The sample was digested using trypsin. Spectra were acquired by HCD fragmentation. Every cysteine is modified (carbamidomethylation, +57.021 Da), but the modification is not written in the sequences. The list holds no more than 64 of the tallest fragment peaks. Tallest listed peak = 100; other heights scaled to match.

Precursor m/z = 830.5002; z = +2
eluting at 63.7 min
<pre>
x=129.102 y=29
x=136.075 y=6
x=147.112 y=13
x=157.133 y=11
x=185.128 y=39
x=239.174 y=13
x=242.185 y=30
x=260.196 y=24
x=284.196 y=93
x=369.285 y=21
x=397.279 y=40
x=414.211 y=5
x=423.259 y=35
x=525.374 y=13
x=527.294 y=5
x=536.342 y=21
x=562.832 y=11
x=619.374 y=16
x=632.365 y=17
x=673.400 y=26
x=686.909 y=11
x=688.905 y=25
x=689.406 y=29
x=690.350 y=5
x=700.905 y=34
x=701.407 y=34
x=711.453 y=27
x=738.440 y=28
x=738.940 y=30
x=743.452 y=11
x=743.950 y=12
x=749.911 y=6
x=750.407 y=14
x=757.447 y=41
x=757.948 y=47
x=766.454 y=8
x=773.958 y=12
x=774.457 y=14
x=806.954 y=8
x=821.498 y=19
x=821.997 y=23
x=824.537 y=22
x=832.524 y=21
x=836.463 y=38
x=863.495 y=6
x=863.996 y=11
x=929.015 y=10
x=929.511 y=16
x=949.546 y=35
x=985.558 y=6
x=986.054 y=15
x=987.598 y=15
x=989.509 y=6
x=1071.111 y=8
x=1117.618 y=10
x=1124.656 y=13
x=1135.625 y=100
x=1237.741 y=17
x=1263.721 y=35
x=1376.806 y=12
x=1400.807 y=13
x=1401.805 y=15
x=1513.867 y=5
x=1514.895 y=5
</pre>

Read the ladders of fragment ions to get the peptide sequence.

At charge 2+, a precursor m/z of 830.5002 gives a neutral mass of 1658.986 Da.

Take water plus a proton (19.018) as the start and read the y series from the C-terminus:
y1 147.112: +128.094 = K
y2 260.196: +113.084 = L/I
y3 423.259: +163.063 = Y
y4 536.342: +113.083 = L/I
y5 673.400: +137.058 = H
y6 836.463: +163.063 = Y
y7 949.546: +113.083 = L/I
y8 1135.625: +186.079 = W
y9 1263.721: +128.096 = K
y10 1376.806: +113.085 = L/I
Delta (MH+ - last y): 283.19 = a gap (residues unknown)

The b ladder begins at 1.007 (a proton) and is read from the N-terminus:
b2 185.128: +184.121 = tentatively A + L/I, order unknown
b3 284.196: +99.068 = V
b4 397.279: +113.083 = L/I
b5 525.374: +128.095 = K
b6 711.453: +186.079 = W
b7 824.537: +113.084 = L/I
b8 987.598: +163.061 = Y
b9 1124.656: +137.058 = H
b10 1237.741: +113.085 = L/I
b11 1400.807: +163.066 = Y
From: last b ion; to: whole peptide (MH+ - H2O); difference: 241.18 = tentatively K + L/I, order unknown

From these steps alone: <gap 184.121>VLKWLYHLYLK. Each L may be isoleucine.

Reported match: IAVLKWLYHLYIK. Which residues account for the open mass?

The gap of 184.121 is IA, calculated 184.121.
The peptide's calculated mass is 1658.991 Da.

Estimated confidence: very strong
Ion assignments: y8 = 1135.63, b3 = 284.20, b12^2 M+1 = 757.95, b12^2 = 757.45, b4 = 397.28, b2 = 185.13, y6 = 836.46, y7 = 949.55, y3 = 423.26, y9 = 1263.72, b11^2 M+1 = 701.41, b11^2 = 700.91, y2-H2O = 242.19, y11^2 M+1 = 738.94, y10^2 M+1 = 689.41, y1-H2O = 129.10, y11^2 = 738.44, b6 = 711.45, y5 = 673.40, y10^2 = 688.91, y2 = 260.20, precursor-H2O^2 M+1 = 822.00, b7 = 824.54, a4 = 369.29, y4 = 536.34, precursor-H2O^2 = 821.50, b10 = 1237.74, y9^2 = 632.37, b10^2 = 619.37, b8 = 987.60, b11 M+1 = 1401.81, y12^2 M+1 = 774.46, b9 = 1124.66, y1 = 147.11, b11 = 1400.81, b5 = 525.37, y10 = 1376.81, y12^2 = 773.96, b9^2 = 562.83, a2 = 157.13, imm. Y = 136.08, internal-LYHL = 527.29, internal-LYH = 414.21